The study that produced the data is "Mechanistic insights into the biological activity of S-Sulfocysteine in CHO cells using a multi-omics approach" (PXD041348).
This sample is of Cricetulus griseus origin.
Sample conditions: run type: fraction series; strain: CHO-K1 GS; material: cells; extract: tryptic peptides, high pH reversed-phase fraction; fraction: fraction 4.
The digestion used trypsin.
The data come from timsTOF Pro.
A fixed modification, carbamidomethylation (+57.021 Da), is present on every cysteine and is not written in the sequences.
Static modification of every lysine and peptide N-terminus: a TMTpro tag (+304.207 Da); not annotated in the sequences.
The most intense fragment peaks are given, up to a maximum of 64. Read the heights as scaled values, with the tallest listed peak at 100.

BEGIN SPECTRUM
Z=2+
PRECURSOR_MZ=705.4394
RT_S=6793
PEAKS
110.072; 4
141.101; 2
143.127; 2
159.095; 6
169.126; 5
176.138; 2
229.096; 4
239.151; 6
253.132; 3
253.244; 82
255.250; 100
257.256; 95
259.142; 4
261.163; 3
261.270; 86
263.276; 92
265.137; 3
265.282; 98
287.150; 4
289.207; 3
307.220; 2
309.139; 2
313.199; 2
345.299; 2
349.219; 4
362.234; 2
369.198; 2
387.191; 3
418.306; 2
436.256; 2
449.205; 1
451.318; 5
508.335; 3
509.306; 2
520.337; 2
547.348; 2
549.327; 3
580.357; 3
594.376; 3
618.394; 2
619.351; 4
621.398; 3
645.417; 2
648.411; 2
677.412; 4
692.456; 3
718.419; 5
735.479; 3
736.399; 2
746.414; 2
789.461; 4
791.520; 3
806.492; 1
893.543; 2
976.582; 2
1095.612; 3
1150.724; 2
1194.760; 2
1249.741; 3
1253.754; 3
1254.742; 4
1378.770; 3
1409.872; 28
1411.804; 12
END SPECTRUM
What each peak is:
451.32: y1 +K
508.34: y2 +G
692.46: y4 +AL
791.52: y5 +V
362.23: b1 +G
619.35: b3 +WA
718.42: b4 +V
789.46: b5 +A
1409.87: precursor
Proposed peptide: GWAVALGK
Estimated confidence: 0.75